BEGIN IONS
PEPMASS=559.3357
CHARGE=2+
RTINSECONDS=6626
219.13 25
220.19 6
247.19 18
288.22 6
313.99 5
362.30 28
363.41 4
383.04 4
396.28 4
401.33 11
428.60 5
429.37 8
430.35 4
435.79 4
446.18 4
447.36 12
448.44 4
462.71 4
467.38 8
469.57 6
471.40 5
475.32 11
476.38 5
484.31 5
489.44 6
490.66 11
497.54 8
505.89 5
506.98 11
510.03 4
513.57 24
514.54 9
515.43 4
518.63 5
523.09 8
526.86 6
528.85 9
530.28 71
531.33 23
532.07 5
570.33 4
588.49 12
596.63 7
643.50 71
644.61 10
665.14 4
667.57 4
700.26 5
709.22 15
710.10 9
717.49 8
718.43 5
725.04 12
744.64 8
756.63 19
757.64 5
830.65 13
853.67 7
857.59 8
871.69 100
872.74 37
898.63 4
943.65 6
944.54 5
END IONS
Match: FVDLIELLR (0.99)
PTMs: none | Calculated mass: 1116.6543 Da | Mass error: +2.3 ppm | Share of listed intensity explained: 64% | Cleavages seen: 7 of 8 | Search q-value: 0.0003 | Protein: Methyltransferase small domain-containing protein (mhp409, Q600P6) | Position in protein: 179-187 | Protein's organism: Mesomycoplasma hyopneumoniae
Fragment assignments:
- y2, 288.22
- y3, 401.33
- y4, 530.28
- y5, 643.50
- y6, 756.63
- y7, 871.69
- b2, 247.19
- b3, 362.30
- b4, 475.32
- b5, 588.49
- b6, 717.49
- b7, 830.65
- b8, 943.65
- y7-H2O, 853.67
- a2, 219.13
- a4, 447.36
- b3 iso1, 363.41
- y4 iso1, 531.33
- y5 iso1, 644.61
- y6 iso1, 757.64
- y7 iso1, 872.74
- b8 iso1, 944.54

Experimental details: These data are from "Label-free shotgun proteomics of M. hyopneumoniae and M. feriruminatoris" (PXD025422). Species listed for the study: Mesomycoplasma hyopneumoniae 232 and Mycoplasma feriruminatoris. Recorded for this sample: strain: 232; material: cells; medium: Hayflick medium without glucose with 0.5% sodium pyruvate; time: 48 h growth. The digest was prepared with trypsin. Peptides were fragmented with CID and the spectra were recorded on LTQ Orbitrap Velos. The fragment scans are low resolution (about ±0.5 m/z).